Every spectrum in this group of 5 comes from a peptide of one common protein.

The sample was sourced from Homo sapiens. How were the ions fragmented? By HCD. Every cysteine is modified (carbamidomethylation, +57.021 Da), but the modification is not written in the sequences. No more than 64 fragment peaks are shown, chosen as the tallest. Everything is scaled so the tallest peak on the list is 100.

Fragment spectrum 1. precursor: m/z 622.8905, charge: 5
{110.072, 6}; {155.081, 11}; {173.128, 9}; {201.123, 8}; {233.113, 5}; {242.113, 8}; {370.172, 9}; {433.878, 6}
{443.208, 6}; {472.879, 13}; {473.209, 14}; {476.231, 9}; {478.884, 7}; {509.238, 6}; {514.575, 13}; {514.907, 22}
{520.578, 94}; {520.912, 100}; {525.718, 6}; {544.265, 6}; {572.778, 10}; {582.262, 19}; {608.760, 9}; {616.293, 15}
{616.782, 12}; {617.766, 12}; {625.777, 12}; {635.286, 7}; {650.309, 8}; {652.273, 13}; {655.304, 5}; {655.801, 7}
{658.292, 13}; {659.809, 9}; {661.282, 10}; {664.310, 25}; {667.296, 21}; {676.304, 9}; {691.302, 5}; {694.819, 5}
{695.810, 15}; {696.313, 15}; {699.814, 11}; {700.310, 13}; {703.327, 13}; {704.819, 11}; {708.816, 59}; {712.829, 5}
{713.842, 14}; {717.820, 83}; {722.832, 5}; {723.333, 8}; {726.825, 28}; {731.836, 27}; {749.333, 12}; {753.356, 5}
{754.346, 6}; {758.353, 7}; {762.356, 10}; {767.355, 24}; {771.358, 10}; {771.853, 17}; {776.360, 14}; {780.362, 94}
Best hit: LSGSGTHSHGNQSTTVPGSSSGPLQNHQHVD
Probability: 0.99
Annotated peaks: [(110.072, "Imm-H"), (155.081, "int. PG"), (173.128, "a(2)"), (201.123, "b(2)"), (233.113, "y(2)"), (242.113, "int. PGS"), (370.172, "y(3)"), (520.578, "y(15)^3"), (520.912, "y(15)^3+i"), (544.265, "y(9)^2"), (572.778, "y(10)^2"), (582.262, "b(12)^2"), (616.293, "y(11)^2"), (625.777, "b(13)^2"), (635.286, "y(5)"), (659.809, "y(12)^2"), (667.296, "b(14)-H2O^2"), (676.304, "b(14)^2"), (694.819, "y(13)-NH3^2"), (703.327, "y(13)^2"), (717.820, "b(15)-H2O^2"), (722.832, "y(14)-H2O^2"), (723.333, "y(14)-H2O^2+i"), (726.825, "b(15)^2"), (731.836, "y(14)^2"), (749.333, "y(6)"), (767.355, "b(16)-H2O^2"), (771.358, "y(15)-H2O^2"), (771.853, "y(15)-NH3^2"), (776.360, "b(16)^2"), (780.362, "y(15)^2")]

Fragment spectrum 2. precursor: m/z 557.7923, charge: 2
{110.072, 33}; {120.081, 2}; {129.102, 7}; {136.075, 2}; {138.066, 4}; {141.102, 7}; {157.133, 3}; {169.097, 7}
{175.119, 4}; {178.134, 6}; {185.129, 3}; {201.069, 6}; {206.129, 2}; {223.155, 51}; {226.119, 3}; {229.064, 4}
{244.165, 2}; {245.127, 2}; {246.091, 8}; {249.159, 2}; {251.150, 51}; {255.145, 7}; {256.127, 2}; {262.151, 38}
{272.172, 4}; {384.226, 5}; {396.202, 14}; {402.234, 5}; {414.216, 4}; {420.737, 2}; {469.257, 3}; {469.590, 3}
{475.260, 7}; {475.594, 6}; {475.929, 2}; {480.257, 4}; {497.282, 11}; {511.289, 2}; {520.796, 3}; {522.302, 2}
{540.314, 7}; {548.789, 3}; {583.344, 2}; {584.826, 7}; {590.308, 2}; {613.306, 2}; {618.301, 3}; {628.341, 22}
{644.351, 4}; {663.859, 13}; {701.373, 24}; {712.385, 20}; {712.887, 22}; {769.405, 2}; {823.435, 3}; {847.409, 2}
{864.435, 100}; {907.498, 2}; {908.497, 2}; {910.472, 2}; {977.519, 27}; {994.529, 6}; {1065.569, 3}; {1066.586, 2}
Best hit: HLYGFPQPR
Probability: 0.99
Annotated peaks: [(110.072, "Imm-H"), (120.081, "Imm-F"), (136.075, "Imm-Y"), (175.119, "y(1)"), (223.155, "a(2)"), (226.119, "int. PQ"), (245.127, "int. FP"), (251.150, "b(2)"), (255.145, "y(2)-NH3"), (272.172, "y(2)"), (396.202, "b(3)-H2O"), (414.216, "b(3)"), (480.257, "y(4)-NH3"), (497.282, "y(4)"), (548.789, "precursor-H2O^2"), (590.308, "a(5)"), (618.301, "b(5)"), (644.351, "y(5)"), (701.373, "y(6)"), (847.409, "y(7)-NH3"), (864.435, "y(7)"), (977.519, "y(8)")]

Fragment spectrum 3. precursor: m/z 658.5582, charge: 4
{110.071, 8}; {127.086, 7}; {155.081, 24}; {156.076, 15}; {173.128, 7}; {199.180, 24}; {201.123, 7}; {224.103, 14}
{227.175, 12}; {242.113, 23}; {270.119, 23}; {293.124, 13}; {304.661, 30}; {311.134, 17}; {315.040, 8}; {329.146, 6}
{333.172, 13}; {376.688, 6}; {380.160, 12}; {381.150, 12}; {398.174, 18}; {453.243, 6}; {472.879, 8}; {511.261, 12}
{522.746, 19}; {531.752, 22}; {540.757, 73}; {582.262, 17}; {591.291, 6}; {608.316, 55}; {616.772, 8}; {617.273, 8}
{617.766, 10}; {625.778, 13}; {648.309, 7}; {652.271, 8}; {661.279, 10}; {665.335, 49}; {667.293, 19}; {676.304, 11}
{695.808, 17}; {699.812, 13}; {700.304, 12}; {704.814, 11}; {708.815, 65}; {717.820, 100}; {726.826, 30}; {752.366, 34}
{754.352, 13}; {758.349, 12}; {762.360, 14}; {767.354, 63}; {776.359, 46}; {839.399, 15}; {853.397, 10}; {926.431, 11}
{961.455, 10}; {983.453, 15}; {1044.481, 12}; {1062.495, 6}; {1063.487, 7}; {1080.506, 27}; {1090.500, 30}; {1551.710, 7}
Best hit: LSGSGTHSHGNQSTTVPGSSSGPLQNH
Probability: 0.99
Annotated peaks: [(110.071, "Imm-H"), (127.086, "int. PG-CO"), (155.081, "int. PG"), (156.076, "y(1)"), (173.128, "a(2)"), (201.123, "b(2)"), (224.103, "int. PGS-H2O"), (242.113, "int. PGS"), (270.119, "y(2)"), (304.661, "y(5)^2"), (329.146, "int. PGSS"), (333.172, "y(6)^2"), (376.688, "y(7)^2"), (381.150, "y(3)-NH3"), (398.174, "y(3)"), (453.243, "int. PLQN"), (511.261, "y(4)"), (531.752, "y(11)-H2O^2"), (540.757, "y(11)^2"), (582.262, "b(12)^2"), (591.291, "y(5)-NH3"), (608.316, "y(5)"), (616.772, "b(13)-H2O^2"), (617.273, "b(13)-H2O^2+i"), (625.778, "b(13)^2"), (648.309, "y(6)-NH3"), (665.335, "y(6)"), (667.293, "b(14)-H2O^2"), (676.304, "b(14)^2"), (717.820, "b(15)-H2O^2"), (726.826, "b(15)^2"), (752.366, "y(7)"), (767.354, "b(16)-H2O^2"), (776.359, "b(16)^2"), (839.399, "y(8)"), (853.397, "b(18)^2"), (926.431, "y(9)"), (983.453, "y(10)"), (1062.495, "y(11)-H2O"), (1063.487, "y(11)-NH3"), (1080.506, "y(11)"), (1551.710, "b(16)")]

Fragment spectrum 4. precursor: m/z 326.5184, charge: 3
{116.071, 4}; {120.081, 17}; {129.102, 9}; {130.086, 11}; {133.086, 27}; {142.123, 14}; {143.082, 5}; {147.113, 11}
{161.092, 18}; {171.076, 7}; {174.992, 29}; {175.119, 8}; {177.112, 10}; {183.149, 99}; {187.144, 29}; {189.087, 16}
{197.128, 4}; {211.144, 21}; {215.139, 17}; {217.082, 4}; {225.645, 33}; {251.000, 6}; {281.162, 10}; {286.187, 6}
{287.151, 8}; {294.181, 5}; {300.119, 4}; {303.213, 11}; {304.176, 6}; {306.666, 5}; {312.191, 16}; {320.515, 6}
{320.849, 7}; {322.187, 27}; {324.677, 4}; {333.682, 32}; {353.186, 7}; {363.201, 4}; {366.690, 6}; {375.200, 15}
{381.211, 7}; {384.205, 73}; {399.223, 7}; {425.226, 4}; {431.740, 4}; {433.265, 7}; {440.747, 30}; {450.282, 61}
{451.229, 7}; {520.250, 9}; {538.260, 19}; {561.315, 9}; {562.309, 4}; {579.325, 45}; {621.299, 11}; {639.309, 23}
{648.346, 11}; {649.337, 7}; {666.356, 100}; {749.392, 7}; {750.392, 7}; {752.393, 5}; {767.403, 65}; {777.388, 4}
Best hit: PITSEFRK
Probability: 0.99
Annotated peaks: [(120.081, "Imm-F"), (129.102, "y(1)-H2O"), (130.086, "y(1)-NH3"), (147.113, "y(1)"), (161.092, "int. TS-CO"), (171.076, "int. TS-H2O"), (183.149, "a(2)"), (187.144, "int. IT-CO"), (189.087, "int. TS"), (197.128, "int. IT-H2O"), (211.144, "b(2)"), (215.139, "int. IT"), (217.082, "int. SE"), (225.645, "y(3)^2"), (281.162, "y(4)-H2O^2"), (286.187, "y(2)-NH3"), (294.181, "b(3)-H2O"), (303.213, "y(2)"), (304.176, "int. FR"), (312.191, "b(3)"), (320.515, "precursor-H2O^3"), (320.849, "precursor-H2O^3+i"), (324.677, "y(5)-H2O^2"), (333.682, "y(5)^2"), (375.200, "y(6)-H2O^2"), (381.211, "b(4)-H2O"), (384.205, "y(6)^2"), (399.223, "b(4)"), (431.740, "y(7)-H2O^2"), (440.747, "y(7)^2"), (450.282, "y(3)"), (520.250, "int. SEFR"), (561.315, "y(4)-H2O"), (579.325, "y(4)"), (648.346, "y(5)-H2O"), (666.356, "y(5)"), (749.392, "y(6)-H2O"), (767.403, "y(6)")]

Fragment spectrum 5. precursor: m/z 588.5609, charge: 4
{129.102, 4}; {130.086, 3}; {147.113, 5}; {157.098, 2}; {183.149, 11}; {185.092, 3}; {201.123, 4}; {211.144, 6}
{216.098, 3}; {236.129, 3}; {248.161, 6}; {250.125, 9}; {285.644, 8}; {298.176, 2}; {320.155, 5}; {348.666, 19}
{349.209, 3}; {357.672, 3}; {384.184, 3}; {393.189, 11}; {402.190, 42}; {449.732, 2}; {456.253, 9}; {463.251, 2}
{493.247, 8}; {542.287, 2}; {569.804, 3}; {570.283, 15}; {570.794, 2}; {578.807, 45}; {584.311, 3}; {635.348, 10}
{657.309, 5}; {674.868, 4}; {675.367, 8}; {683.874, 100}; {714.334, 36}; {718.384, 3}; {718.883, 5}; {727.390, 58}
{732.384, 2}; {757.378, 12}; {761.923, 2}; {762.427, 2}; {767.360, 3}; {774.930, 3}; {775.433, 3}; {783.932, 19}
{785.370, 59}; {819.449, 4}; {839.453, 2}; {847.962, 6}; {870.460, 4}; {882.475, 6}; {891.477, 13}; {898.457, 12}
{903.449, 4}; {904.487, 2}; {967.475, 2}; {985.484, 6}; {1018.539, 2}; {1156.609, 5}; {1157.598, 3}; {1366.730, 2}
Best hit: RMNPASGALSPLPRPNGTANTTK
Probability: 0.99
Annotated peaks: [(129.102, "y(1)-H2O"), (130.086, "y(1)-NH3"), (147.113, "y(1)"), (157.098, "int. SP-CO"), (183.149, "int. PL-CO"), (185.092, "int. SP"), (201.123, "int. LS"), (211.144, "int. PL"), (216.098, "int. NT"), (248.161, "y(2)"), (250.125, "b(4)^2"), (285.644, "b(5)^2"), (298.176, "int. LSP"), (320.155, "b(6)-H2O^2"), (348.666, "b(7)-H2O^2"), (349.209, "y(3)"), (357.672, "b(7)^2"), (384.184, "b(3)-H2O"), (393.189, "b(8)^2"), (402.190, "b(3)"), (449.732, "b(9)^2"), (456.253, "y(13)^3"), (463.251, "y(4)"), (493.247, "b(10)^2"), (542.287, "a(5)"), (569.804, "y(11)-H2O^2"), (570.283, "b(5)"), (578.807, "y(11)^2"), (584.311, "precursor-NH3^4"), (657.309, "b(6)"), (674.868, "y(13)-H2O^2"), (675.367, "y(13)-NH3^2"), (683.874, "y(13)^2"), (714.334, "b(7)"), (718.384, "y(14)-H2O^2"), (718.883, "y(14)-NH3^2"), (727.390, "y(14)^2"), (732.384, "y(22)^3"), (757.378, "a(8)"), (767.360, "b(8)-H2O"), (774.930, "y(15)-H2O^2"), (775.433, "y(15)-H2O^2+i"), (783.932, "y(15)^2"), (785.370, "b(8)"), (819.449, "y(16)^2"), (839.453, "y(17)-NH3^2"), (847.962, "y(17)^2"), (870.460, "a(9)"), (882.475, "y(18)-H2O^2"), (891.477, "y(18)^2"), (898.457, "b(9)"), (903.449, "y(9)"), (967.475, "b(10)-H2O"), (985.484, "b(10)"), (1156.609, "y(11)"), (1366.730, "y(13)")]

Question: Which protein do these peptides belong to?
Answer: AMMECR1-like protein (AMMECR1L, Q6DCA0).

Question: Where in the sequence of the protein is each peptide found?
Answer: LSGSGTHSHGNQSTTVPGSSSGPLQNH (26-52), LSGSGTHSHGNQSTTVPGSSSGPLQNHQHVD (26-56), RMNPASGALSPLPRPNGTANTTK (78-100), HLYGFPQPR (119-127), PITSEFRK (261-268).

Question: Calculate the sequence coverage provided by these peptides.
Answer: 23%, that is 71 of 310 residues.